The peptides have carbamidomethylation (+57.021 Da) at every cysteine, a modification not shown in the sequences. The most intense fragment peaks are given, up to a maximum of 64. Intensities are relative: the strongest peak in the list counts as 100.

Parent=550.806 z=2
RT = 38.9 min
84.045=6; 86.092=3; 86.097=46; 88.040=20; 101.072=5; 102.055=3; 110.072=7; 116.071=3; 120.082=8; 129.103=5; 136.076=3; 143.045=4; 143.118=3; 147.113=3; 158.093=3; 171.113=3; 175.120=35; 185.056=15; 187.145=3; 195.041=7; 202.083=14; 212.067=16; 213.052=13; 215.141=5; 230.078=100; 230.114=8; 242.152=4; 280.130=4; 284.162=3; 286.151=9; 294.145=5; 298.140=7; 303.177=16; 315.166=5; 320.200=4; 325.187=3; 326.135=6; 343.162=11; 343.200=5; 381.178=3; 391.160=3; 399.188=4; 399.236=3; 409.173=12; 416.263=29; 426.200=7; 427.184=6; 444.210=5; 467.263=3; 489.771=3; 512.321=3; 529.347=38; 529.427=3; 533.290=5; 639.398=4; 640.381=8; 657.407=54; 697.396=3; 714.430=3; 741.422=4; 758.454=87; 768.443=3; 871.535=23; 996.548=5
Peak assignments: y1 175.120, y2 303.177, y3 416.263, y4 529.347, y5 657.407, y6 758.454, y7 871.535, b2 230.078, b3 343.162, b4 444.210, y1-NH3 158.093, y2-NH3 286.151, y3-NH3 399.236, y4-NH3 512.321, y5-NH3 640.381, y6-NH3 741.422, b2-H2O 212.067, b2-NH3 213.052, b3-NH3 326.135, b4-H2O 426.200, b4-NH3 427.184, a1 88.040, a2 202.083, a3 315.166, internal-LT-CO 187.145, internal-LT 215.141, internal-TQ 230.114, internal-QI 242.152, internal-LTQ-H2O 325.187, internal-LTQ 343.200, imm Q-NH3 84.045, imm L/I 86.097, imm Q 101.072
Hits:
1. DNLTQIIQR - 99%
Formula: C46H81N15O16 | Matched intensity: 81% | Bonds covered: 7 of 8 | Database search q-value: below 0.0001 | Source protein: Translin (FUG_LOCUS34944, A0A2H3FFC1) | Taxon: Gibberella zeae | Order not shown by the fragments: D1-N2

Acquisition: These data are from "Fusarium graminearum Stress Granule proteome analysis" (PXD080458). The sample under study is from Fusarium graminearum. Sample details: extract: stress granule-enriched fraction. Digestion was done with trypsin. Spectra were acquired on Q Exactive.